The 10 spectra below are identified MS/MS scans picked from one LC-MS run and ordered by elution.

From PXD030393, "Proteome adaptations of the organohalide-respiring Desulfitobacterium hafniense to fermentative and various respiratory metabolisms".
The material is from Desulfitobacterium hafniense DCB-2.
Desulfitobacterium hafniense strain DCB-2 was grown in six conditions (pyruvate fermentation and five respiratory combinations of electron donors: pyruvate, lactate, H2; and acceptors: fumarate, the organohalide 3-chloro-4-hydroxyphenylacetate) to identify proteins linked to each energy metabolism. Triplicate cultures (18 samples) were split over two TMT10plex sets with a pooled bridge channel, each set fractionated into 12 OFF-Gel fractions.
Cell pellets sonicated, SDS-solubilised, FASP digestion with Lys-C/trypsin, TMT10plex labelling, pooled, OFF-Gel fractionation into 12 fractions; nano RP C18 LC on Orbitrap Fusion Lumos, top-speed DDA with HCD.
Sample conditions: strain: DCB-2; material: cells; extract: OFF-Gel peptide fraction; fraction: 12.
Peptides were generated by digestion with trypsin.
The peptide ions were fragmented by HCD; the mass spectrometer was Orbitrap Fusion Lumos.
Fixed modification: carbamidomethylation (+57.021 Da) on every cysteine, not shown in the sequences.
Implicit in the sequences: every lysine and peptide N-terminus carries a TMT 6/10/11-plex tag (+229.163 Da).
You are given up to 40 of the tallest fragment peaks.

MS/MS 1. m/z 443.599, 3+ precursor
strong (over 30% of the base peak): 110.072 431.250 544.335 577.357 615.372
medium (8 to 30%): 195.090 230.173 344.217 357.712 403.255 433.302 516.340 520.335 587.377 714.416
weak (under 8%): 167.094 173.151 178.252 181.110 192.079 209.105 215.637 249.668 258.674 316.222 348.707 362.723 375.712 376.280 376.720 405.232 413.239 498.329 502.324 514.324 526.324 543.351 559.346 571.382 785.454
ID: NSIAHGSGK
Est. probability: 0.99
PTMs: only the fixed ones | Chemical formula: C51[13C]8H99N15[15N]2O17 | Bond coverage: 8 of 8
Annotation: 110.072 imm(H) | 167.094 internal-HG-CO | 181.110 internal-AH-CO | 195.090 internal-HG | 209.105 internal-AH | 230.173 tag ion | 316.222 a(1) | 344.217 b(1) | 348.707 y(5)-H2O 2+ | 357.712 y(5) 2+ | 376.280 y(1) | 376.720 b(5) 2+ | 403.255 a(2) | 405.232 b(6) 2+ | 413.239 b(2)-H2O | 431.250 b(2) | 433.302 y(2) | 502.324 y(3)-H2O | 516.340 a(3) | 520.335 y(3) | 526.324 b(3)-H2O | 544.335 b(3) | 559.346 y(4)-H2O | 577.357 y(4) | 587.377 a(4) | 615.372 b(4) | 714.416 y(5) | 785.454 y(6)

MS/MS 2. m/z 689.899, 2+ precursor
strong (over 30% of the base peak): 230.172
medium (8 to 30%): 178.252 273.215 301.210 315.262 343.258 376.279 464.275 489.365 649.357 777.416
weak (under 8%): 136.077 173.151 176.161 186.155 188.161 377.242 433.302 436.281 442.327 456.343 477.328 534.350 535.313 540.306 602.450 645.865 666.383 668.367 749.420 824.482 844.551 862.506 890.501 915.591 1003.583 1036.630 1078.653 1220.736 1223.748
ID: FYQAYTK
Est. probability: 0.90
PTMs: only the fixed ones | Chemical formula: C61[13C]8H101N11[15N]2O16 | Bond coverage: 5 of 6
Annotation: 136.077 imm(Y) | 230.172 tag ion | 376.279 y(1) | 377.242 b(1) | 477.328 y(2) | 540.306 b(2) | 668.367 b(3)
Likely interfering peptide: AYANQLIK, charge 2, m/z 689.93; its peaks: 464.275 b(2) | 489.365 y(2) | 535.313 b(3) | 602.450 y(3) | 649.357 b(4) | 777.416 b(5) | 844.551 y(5) | 890.501 b(6) | 915.591 y(6) | 1003.583 b(7) | 1078.653 y(7)

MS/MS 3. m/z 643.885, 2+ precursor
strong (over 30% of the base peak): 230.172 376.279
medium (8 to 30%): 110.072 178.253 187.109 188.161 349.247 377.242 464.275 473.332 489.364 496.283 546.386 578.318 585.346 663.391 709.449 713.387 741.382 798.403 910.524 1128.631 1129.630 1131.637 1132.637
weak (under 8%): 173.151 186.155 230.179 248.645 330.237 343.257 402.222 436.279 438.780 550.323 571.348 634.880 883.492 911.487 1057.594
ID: FSNYGIK
Est. probability: 0.99
PTMs: only the fixed ones | Chemical formula: C55[13C]8H97N11[15N]2O15 | Bond coverage: 6 of 6
Annotation: 230.172 tag ion | 349.247 a(1) | 376.279 y(1) | 377.242 b(1) | 436.279 a(2) | 464.275 b(2) | 489.364 y(2) | 546.386 y(3) | 550.323 a(3) | 578.318 b(3) | 634.880 precursor-H2O 2+ | 709.449 y(4) | 713.387 a(4) | 741.382 b(4) | 798.403 b(5) | 883.492 a(6) | 910.524 y(6) | 911.487 b(6)

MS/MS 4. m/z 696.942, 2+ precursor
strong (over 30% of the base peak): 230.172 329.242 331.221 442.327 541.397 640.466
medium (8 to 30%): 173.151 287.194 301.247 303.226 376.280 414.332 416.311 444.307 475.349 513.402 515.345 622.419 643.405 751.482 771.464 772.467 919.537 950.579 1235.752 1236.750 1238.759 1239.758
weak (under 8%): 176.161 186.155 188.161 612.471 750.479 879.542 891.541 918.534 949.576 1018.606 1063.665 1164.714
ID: TIAQQFVK
Est. probability: 0.99
PTMs: only the fixed ones | Chemical formula: C59[13C]8H111N13[15N]2O16 | Bond coverage: 7 of 7
Annotation: 230.172 tag ion | 303.226 a(1) | 331.221 b(1) | 376.280 y(1) | 416.311 a(2) | 444.307 b(2) | 475.349 y(2) | 515.345 b(3) | 622.419 y(3) | 643.405 b(4) | 750.479 y(4) | 771.464 b(5) | 918.534 b(6) | 949.576 y(6)

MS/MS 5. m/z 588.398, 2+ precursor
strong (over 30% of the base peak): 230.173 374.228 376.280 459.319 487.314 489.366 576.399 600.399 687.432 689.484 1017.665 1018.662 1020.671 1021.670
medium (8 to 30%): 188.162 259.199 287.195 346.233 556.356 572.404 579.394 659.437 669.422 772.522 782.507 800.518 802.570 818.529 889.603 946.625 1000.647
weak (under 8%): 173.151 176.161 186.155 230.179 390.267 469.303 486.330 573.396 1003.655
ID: GSILSIK
Est. probability: 0.99
PTMs: only the fixed ones | Chemical formula: C48[13C]8H100N10[15N]2O14 | Bond coverage: 6 of 6
Annotation: 230.173 tag ion | 259.199 a(1) | 287.195 b(1) | 346.233 a(2) | 374.228 b(2) | 376.280 y(1) | 459.319 a(3) | 469.303 b(3)-H2O | 487.314 b(3) | 489.366 y(2) | 572.404 a(4) | 576.399 y(3) | 579.394 precursor-H2O 2+ | 600.399 b(4) | 659.437 a(5) | 669.422 b(5)-H2O | 687.432 b(5) | 689.484 y(4) | 772.522 a(6) | 782.507 b(6)-H2O | 800.518 b(6) | 802.570 y(5) | 889.603 y(6)

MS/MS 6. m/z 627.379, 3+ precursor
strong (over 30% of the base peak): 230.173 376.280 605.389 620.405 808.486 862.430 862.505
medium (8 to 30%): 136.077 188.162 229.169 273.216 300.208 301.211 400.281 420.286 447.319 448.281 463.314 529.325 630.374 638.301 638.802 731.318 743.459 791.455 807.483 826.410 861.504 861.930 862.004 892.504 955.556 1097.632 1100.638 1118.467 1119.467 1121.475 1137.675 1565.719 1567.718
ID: GIETLPTYRPFK
Est. probability: 0.99
PTMs: only the fixed ones | Chemical formula: C83[13C]8H144N18[15N]2O22 | Bond coverage: 6 of 11
Annotation: 136.077 imm(Y) | 230.173 tag ion | 376.280 y(1) | 400.281 b(2) | 529.325 b(3) | 620.405 y(3) | 630.374 b(4) | 743.459 b(5) | 1137.675 y(7)

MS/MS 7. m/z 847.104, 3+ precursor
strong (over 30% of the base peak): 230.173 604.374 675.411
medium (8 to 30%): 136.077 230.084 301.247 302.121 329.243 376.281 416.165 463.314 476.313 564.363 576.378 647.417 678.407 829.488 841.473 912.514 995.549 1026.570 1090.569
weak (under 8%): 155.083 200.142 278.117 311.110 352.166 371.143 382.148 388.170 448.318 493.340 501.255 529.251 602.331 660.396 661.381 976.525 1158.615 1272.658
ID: VFQAPGM[Oxidation]NINYM[Oxidation]AYNTSK
Est. probability: 0.99
PTMs: oxidation on M7 and oxidation on M12 | Chemical formula: C107[13C]8H177N25[15N]2O33S2 | Bond coverage: 13 of 17
Annotation: 136.077 imm(Y) | 155.083 internal-PG | 230.173 tag ion | 278.117 internal-NY | 301.247 a(1) | 302.121 internal-PGM[Oxidation] | 311.110 internal-YM[Oxidation] | 329.243 b(1) | 376.281 y(1) | 382.148 internal-YM[Oxidation]A | 416.165 internal-PGM[Oxidation]N | 448.318 a(2) | 463.314 y(2) | 476.313 b(2) | 529.251 internal-PGM[Oxidation]NI | 564.363 y(3) | 576.378 a(3) | 604.374 b(3) | 647.417 a(4) | 660.396 y(4)-H2O | 661.381 y(4)-NH3 | 675.411 b(4) | 678.407 y(4) | 829.488 b(6) | 841.473 y(5) | 912.514 y(6) | 976.525 b(7) | 995.549 y(7)-CH4SO | 1026.570 b(8)-CH4SO | 1090.569 b(8) | 1158.615 y(8)-CH4SO | 1272.658 y(9)-CH4SO

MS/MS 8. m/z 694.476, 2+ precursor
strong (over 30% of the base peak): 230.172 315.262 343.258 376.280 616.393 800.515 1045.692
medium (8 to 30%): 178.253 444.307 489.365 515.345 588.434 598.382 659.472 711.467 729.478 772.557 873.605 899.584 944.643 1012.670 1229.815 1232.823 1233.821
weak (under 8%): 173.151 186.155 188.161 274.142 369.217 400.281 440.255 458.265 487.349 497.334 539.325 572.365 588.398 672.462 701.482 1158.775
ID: ITATIAVLK
Est. probability: 0.99
PTMs: only the fixed ones | Chemical formula: C59[13C]8H120N12[15N]2O16 | Bond coverage: 8 of 8
Annotation: 230.172 tag ion | 274.142 internal-TAT | 315.262 a(1) | 343.258 b(1) | 376.280 y(1) | 444.307 b(2) | 487.349 a(3) | 489.365 y(2) | 497.334 b(3)-H2O | 515.345 b(3) | 588.398 a(4) | 588.434 y(3) | 598.382 b(4)-H2O | 616.393 b(4) | 659.472 y(4) | 701.482 a(5) | 711.467 b(5)-H2O | 729.478 b(5) | 772.557 y(5) | 800.515 b(6) | 873.605 y(6) | 899.584 b(7) | 944.643 y(7) | 1012.670 b(8) | 1045.692 y(8)

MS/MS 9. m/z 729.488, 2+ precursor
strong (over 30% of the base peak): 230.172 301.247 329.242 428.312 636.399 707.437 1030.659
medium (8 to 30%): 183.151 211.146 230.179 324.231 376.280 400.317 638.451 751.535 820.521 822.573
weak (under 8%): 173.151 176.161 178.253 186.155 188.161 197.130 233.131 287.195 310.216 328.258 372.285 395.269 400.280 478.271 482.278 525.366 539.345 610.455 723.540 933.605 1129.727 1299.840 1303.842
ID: VVPILAPYK
Est. probability: 0.99
PTMs: only the fixed ones | Chemical formula: C66[13C]8H122N12[15N]2O15 | Bond coverage: 8 of 8
Annotation: 183.151 internal-PI-CO | 197.130 internal-VP | 211.146 internal-PI | 230.172 tag ion | 301.247 a(1) | 310.216 internal-VPI | 324.231 internal-PIL | 329.242 b(1) | 376.280 y(1) | 395.269 internal-PILA | 400.317 a(2) | 428.312 b(2) | 525.366 b(3) | 539.345 y(2) | 610.455 a(4) | 636.399 y(3) | 638.451 b(4) | 707.437 y(4) | 723.540 a(5) | 751.535 b(5) | 820.521 y(5) | 822.573 b(6) | 933.605 y(6) | 1030.659 y(7) | 1129.727 y(8)

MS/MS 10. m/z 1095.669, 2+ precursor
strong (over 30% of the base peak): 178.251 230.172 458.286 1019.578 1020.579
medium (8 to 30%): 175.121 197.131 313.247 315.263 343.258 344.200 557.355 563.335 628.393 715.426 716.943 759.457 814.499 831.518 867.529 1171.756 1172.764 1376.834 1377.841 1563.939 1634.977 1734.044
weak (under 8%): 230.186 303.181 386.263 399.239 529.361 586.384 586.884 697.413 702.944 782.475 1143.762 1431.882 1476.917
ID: IDVASVKPYPVFLGAR
Est. probability: 0.99
PTMs: only the fixed ones | Chemical formula: C98[13C]8H170N22[15N]2O25 | Bond coverage: 11 of 15
Annotation: 175.121 y(1) | 197.131 internal-PV | 230.172 tag ion | 303.181 y(3) | 315.263 a(1) | 343.258 b(1) | 344.200 internal-PVF | 399.239 y(4)-NH3 | 458.286 b(2) | 529.361 a(3) | 557.355 b(3) | 563.335 y(5) | 628.393 b(4) | 697.413 b(5)-H2O | 715.426 b(5) | 759.457 y(7) | 814.499 b(6) | 1019.578 y(9) | 1143.762 a(7) | 1171.756 b(7) | 1376.834 y(10) | 1431.882 b(9)